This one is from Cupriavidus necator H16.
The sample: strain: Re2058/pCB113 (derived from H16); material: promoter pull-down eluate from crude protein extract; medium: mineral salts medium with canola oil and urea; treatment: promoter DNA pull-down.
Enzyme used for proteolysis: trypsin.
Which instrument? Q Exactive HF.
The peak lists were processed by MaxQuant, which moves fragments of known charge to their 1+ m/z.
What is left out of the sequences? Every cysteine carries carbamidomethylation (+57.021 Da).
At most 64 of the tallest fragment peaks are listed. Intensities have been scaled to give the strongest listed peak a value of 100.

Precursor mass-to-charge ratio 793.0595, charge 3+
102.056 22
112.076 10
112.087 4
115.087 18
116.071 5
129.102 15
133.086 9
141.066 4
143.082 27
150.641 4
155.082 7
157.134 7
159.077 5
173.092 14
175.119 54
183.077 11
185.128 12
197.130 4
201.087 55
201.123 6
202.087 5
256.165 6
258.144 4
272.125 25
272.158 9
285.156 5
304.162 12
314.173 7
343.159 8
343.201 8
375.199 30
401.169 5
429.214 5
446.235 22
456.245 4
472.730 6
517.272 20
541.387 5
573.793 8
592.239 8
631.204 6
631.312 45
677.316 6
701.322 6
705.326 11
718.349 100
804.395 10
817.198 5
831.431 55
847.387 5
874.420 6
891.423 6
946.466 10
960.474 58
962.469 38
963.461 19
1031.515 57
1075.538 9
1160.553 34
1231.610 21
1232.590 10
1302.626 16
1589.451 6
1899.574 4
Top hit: M[Dioxidation]NKGELVSAIAAEAELSNAAAER - moderate, 80% or another sequence or form - very weak, 20%
Labelled peaks:
102.056 22 Imm-E
112.076 10 n/a
112.087 4 Imm-R-NH3
115.087 18 int(AA-CO)
116.071 5 n/a
129.102 15 n/a
133.086 9 n/a
141.066 4 int(SA-H2O)
143.082 27 int(AA)
150.641 4 n/a
155.082 7 n/a
157.134 7 int(AI-CO)
159.077 5 int(SA)
173.092 14 int(AE-CO)
175.119 54 y1
183.077 11 int(AE-H2O)
185.128 12 int(AI)
197.130 4 n/a
201.087 55 int(AE)
201.123 6 int(LS)
202.087 5 n/a
256.165 6 int(AIA)
258.144 4 int(VSA)
272.125 25 int(AAE)
272.158 9 n/a
285.156 5 n/a
304.162 12 y2
314.173 7 int(AEL)
343.159 8 int(AAEA)
343.201 8 n/a
375.199 30 y3
401.169 5 int(AEAE)
429.214 5 y4-NH3
446.235 22 y4
456.245 4 n/a
472.730 6 b9-H2O^2
517.272 20 y5
541.387 5 n/a
573.793 8 b11^2
592.239 8 b5
631.204 6 n/a
631.312 45 y6
677.316 6 n/a
701.322 6 y7-NH3
705.326 11 b6
718.349 100 y7
804.395 10 b7
817.198 5 n/a
831.431 55 y8
847.387 5 n/a
874.420 6 n/a
891.423 6 b8
946.466 10 n/a
960.474 58 y9
962.469 38 b9
963.461 19 n/a
1031.515 57 y10
1075.538 9 b10
1160.553 34 y11
1231.610 21 n/a
1232.590 10 n/a
1302.626 16 y13
1589.451 6 n/a
1899.574 4 n/a